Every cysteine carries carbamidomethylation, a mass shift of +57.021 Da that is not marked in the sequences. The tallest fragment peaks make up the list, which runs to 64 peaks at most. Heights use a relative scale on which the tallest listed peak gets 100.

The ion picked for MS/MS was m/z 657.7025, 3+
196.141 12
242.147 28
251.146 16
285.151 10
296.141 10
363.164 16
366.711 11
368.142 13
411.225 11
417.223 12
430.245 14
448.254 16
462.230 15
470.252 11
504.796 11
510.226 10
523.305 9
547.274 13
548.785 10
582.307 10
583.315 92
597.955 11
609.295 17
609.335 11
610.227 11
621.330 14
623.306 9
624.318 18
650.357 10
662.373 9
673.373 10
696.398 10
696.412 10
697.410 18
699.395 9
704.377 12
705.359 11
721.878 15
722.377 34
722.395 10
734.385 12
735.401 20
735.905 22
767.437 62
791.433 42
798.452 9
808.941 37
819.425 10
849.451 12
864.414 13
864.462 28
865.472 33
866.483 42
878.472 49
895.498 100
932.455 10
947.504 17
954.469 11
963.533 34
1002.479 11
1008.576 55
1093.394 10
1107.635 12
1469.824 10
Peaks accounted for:
895.498,y(8)
583.315,y(5)
767.437,y(7)
1008.576,y(9)
878.472,y(8)-NH3
808.941,y(14)^2
963.533,b(8)
865.472,y(15)^2
864.462,b(7)
242.147,b(2)
735.905,y(13)^2+i
735.401,y(13)^2
448.254,y(8)^2
251.146,internal HL
363.164,internal FTN
462.230,internal FTNV
1107.635,y(10)
504.796,y(9)^2
1469.824,y(13)
696.398,y(6)
What it could be:
1) LQIFFTNVIQALGEHLK, 0.99
Modifications: none
Monoisotopic mass: 1970.0989 Da
Precursor error: -6.7 ppm
Intensity explained: 53%
Bonds covered: 9 of 16
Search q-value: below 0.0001
Taxon: Homo sapiens
Measured neutral mass: 1970.086 Da
Stretches of unproven order: L1-Q2, F5-N7, G13-K17

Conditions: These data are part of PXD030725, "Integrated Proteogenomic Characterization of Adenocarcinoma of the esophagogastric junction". The sample material stems from Homo sapiens. Experimental condition: material: esophagogastric junction tissue. Enzyme: trypsin. The spectra were recorded on autoflex.